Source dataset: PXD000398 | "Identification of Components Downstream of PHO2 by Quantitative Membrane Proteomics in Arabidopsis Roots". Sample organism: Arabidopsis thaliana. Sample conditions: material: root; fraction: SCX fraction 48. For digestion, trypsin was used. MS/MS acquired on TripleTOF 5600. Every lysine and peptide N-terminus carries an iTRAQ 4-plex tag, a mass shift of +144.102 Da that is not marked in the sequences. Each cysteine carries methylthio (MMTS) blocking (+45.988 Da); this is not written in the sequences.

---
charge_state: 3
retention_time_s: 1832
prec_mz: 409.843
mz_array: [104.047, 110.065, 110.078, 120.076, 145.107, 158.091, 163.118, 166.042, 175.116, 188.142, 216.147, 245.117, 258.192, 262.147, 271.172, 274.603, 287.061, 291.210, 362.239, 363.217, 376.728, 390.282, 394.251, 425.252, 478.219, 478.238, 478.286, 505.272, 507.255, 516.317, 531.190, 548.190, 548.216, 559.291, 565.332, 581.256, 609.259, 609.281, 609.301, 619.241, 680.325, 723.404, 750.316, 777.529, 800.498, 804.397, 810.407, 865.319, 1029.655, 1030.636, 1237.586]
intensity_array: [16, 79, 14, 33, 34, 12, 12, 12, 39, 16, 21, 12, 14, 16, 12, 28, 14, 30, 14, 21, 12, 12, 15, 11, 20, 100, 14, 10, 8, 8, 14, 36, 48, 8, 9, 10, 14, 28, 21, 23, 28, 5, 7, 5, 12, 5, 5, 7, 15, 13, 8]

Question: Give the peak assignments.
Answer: y1+ (175.12), y2+ (262.15), y4+ (548.22), y4++ (274.60), y5+ (619.24), y7+ (865.32), b1+ (216.15), b2+ (363.22), b3+ (478.24), b4+ (609.28), b5+ (680.33), y1-NH3+ (158.09), y4-NH3+ (531.19)

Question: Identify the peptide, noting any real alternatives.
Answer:
1. AFDMAHCSR (99%)

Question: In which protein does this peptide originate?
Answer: Probable methyltransferase PMT2 (At1g26850, B9DFI7), residues 271 to 279 (other genes whose proteins hold it: 5).

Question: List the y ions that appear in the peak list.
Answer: y1, y2, y4, y5 and y7.